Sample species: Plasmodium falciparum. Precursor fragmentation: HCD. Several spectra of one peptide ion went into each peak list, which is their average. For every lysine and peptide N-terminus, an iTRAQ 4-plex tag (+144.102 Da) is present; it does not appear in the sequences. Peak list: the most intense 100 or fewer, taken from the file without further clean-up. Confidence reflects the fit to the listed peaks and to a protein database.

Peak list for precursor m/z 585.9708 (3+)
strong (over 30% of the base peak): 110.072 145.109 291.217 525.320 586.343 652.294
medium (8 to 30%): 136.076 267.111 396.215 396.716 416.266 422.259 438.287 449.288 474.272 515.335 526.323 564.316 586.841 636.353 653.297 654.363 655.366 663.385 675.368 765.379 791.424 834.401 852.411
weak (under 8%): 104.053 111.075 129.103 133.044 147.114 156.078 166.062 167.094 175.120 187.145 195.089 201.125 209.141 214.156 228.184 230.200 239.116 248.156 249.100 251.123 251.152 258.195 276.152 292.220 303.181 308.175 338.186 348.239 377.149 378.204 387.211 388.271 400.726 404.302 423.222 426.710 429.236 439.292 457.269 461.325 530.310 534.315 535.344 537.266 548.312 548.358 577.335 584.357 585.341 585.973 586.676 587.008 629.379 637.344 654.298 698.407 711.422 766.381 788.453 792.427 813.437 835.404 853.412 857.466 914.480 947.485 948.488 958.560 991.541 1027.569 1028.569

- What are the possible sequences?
  MFNDISIHESFK, near certain, 99%

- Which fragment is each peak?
  110.07 imm(H)
291.22 y1
652.29 b4
525.32 y3
145.11 intact tag
396.22 y5++
654.36 y4
834.40 b6-H2O
438.29 y2
791.42 y5
267.11 internal HE
653.30 b4 isotope
396.72 y5++ isotope
852.41 b6
655.37 y4 isotope
636.35 y4-H2O
526.32 y3 isotope
765.38 b5
835.40 b6-H2O isotope
276.15 b1
537.27 b3
239.12 internal HE-CO
111.08 imm(H) isotope
292.22 y1 isotope
792.43 y5 isotope
585.97 prec+++
947.49 b7-H2O
377.15 internal FND
249.10 internal HE-H2O
338.19 internal SIH
853.41 b6 isotope
251.15 internal IH
766.38 b5 isotope
248.16 a1
387.21 y5-H2O++
991.54 y7
439.29 y2 isotope
104.05 imm(M)
201.13 internal IS
654.30 b4 2nd isotope
948.49 b7-H2O isotope
423.22 b2
429.24 internal DISI

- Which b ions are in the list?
  b1, b2, b3, b4, b5 and b6.

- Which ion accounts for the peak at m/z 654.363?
  Identity of m/z 654.363: y4 - the last 4 residues (ESFK), charge 1+.